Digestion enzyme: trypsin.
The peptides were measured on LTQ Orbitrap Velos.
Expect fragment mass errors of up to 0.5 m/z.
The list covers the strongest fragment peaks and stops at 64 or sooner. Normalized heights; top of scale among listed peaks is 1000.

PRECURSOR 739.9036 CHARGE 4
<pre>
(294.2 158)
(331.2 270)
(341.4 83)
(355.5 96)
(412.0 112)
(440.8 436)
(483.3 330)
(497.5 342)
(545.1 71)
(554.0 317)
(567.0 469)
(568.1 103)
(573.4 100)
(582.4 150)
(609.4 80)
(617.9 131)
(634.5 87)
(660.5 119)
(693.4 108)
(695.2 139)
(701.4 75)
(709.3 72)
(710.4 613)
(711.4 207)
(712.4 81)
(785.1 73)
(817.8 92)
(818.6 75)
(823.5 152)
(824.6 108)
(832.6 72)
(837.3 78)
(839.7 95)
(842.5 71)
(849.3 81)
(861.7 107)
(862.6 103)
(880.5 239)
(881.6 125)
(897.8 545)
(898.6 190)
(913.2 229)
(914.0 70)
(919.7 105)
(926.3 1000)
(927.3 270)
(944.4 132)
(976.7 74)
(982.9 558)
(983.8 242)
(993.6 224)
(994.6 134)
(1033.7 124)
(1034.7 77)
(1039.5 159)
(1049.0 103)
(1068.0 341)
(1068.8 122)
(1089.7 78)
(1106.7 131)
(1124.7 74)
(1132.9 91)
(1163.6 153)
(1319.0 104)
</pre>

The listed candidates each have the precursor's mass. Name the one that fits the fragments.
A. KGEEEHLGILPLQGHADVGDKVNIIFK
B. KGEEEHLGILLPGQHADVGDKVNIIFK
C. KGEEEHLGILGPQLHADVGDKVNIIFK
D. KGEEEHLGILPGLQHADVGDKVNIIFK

Pick C, KGEEEHLGILGPQLHADVGDKVNIIFK. Matched b and y ions: 30 for A, 30 for B, 35 for C and 31 for D.

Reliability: 99%
Peaks accounted for: 294.2 = y2; 440.8 = b8^2; 497.5 = b9^2; 554.0 = b10^2; 573.4 = b5; 582.4 = b11^2; 609.4 = b17^3; 617.9 = y17^3; 634.5 = y5; 693.4 = b6-17 or y19^3; 695.2 = b13^2; 710.4 = b6; 711.4 = b6 iso1; 785.1 = y14^2; 823.5 = b7; 849.3 = y15^2; 861.7 = y7; 880.5 = b8; 881.6 = b8 iso1; 897.8 = y16^2; 913.2 = b17^2; 926.3 = y17^2; 976.7 = y8; 982.9 = y18^2; 993.6 = b9; 994.6 = b9 iso1; 1033.7 = y9; 1034.7 = y9 iso1; 1039.5 = y19^2 or b20-18^2; 1049.0 = b20^2; 1068.0 = y20^2; 1089.7 = b10-17; 1106.7 = b10; 1132.9 = y10; 1163.6 = b11